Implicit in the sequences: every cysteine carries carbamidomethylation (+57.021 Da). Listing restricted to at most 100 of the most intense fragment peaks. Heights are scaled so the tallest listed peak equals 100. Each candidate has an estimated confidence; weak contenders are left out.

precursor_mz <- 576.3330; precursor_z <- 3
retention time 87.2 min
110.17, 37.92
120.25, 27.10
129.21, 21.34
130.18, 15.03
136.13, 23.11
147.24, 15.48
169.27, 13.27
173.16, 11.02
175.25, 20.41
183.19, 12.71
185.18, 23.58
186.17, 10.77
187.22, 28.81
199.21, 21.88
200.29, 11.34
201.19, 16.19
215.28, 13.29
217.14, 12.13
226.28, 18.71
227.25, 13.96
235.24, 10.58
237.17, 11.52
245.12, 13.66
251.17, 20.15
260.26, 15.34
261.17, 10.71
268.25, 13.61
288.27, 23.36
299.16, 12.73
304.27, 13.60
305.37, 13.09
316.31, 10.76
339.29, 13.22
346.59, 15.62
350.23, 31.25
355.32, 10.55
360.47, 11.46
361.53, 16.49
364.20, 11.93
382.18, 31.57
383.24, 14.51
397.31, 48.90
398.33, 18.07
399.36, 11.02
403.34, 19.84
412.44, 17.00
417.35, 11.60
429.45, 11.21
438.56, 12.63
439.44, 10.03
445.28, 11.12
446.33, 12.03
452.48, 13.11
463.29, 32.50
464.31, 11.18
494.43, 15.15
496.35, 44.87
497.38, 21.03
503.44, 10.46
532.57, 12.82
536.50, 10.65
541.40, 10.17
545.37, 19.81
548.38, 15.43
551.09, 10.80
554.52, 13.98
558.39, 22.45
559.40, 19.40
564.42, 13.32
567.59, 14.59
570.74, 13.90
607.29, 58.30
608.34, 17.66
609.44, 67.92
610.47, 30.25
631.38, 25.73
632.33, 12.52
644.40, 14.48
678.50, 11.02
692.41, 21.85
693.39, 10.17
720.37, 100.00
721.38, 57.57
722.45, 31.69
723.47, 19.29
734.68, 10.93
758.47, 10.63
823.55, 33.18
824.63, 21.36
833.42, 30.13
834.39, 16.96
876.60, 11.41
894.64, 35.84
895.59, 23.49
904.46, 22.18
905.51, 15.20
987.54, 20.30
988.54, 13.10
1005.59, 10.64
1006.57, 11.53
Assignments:
* 110.17 = imm(H)
* 147.24 = y1
* 217.14 = a2
* 245.12 = b2
* 260.26 = y2
* 304.27 = b5++
* 364.20 = b3-H2O
* 382.18 = b3
* 397.31 = y3
* 398.33 = y3 isotope
* 412.44 = y7++
* 496.35 = y4
* 503.44 = b9++
* 607.29 = b5
* 608.34 = b5 isotope
* 609.44 = y5
* 610.47 = y5 isotope
* 720.37 = b6
* 721.38 = b6 isotope
* 734.68 = b13++
* 823.55 = y7
* 824.63 = y7 isotope
* 833.42 = b7
* 834.39 = b7 isotope
* 894.64 = y8
* 895.59 = y8 isotope
* 904.46 = b8
* 905.51 = b8 isotope
* 987.54 = b9-H2O
* 988.54 = b9-H2O isotope
* 1005.59 = b9
Candidates, best first: {"DEHPQIIATILVHLK": 0.99}
Mods: none; Calculated mass: 1725.9778 Da; Mass error: -0.3 ppm; Explained intensity: 45%; Backbone bonds with an ion: 12 of 14; Neutral mass: 1725.977 Da; Order not shown by the fragments: D1-E2, P4-Q5

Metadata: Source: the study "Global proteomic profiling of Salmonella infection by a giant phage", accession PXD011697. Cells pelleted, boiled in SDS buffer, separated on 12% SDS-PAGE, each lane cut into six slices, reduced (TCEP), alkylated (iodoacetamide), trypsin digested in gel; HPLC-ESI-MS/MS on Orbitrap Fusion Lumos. Experimental condition: organism: Salmonella enterica serovar Typhimurium; material: cells; medium: M9CA medium with glucose. Peptides were produced with trypsin as the protease. Note that the instrument was Orbitrap Fusion Lumos. Fragment tolerance: 0.5 m/z.